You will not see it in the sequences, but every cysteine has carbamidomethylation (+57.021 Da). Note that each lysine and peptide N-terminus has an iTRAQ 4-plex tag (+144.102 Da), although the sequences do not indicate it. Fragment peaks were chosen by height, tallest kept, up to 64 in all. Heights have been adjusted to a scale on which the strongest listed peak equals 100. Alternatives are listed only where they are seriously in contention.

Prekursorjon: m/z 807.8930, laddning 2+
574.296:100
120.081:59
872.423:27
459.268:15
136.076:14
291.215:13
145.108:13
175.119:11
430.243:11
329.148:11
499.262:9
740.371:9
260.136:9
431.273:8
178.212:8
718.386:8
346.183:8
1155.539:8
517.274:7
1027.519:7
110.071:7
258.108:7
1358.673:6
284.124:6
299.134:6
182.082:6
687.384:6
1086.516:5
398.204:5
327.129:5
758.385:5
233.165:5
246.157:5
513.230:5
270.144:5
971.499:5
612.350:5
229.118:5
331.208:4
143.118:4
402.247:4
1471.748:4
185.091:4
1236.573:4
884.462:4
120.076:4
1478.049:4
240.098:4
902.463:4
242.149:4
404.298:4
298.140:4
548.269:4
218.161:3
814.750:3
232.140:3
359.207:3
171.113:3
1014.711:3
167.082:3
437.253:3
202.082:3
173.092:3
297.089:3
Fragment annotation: 120.08 is imm F | 136.08 is imm Y | 145.11 is cleaved tag | 167.08 is internal-PS-H2O | 182.08 is y1 | 185.09 is internal-PS | 202.08 is internal-SN | 229.12 is internal-LD | 232.14 is b1 | 299.13 is internal-PSN | 329.15 is y2 | 346.18 is b2 | 398.20 is internal-PSNV | 431.27 is a3 | 459.27 is b3 | 513.23 is internal-PSNVD | 574.30 is b4 | 740.37 is b6-H2O | 758.39 is b6 | 872.42 is b7 | 971.50 is b8 | 1086.52 is b9 | 1155.54 is b10-H2O
Putative IDs:
* SNLDPSNVDSLFY [99%]
Error: +1.2 ppm; Intensity explained: 60%; Bond coverage: 10 of 12; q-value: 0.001; From protein: Dolichyl-diphosphooligosaccharide--protein glycosyltransferase subunit 2 (Rpn2, Q9DBG6); Precursor neutral mass: 1613.771 Da; Peptide ends: one end was not made by the enzyme; Residues the ladder does not order: P5-S6, S10-L11

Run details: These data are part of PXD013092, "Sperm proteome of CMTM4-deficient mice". The sample derives from Mus musculus. The peptides come from proteins digested with trypsin. Source instrument: Q Exactive.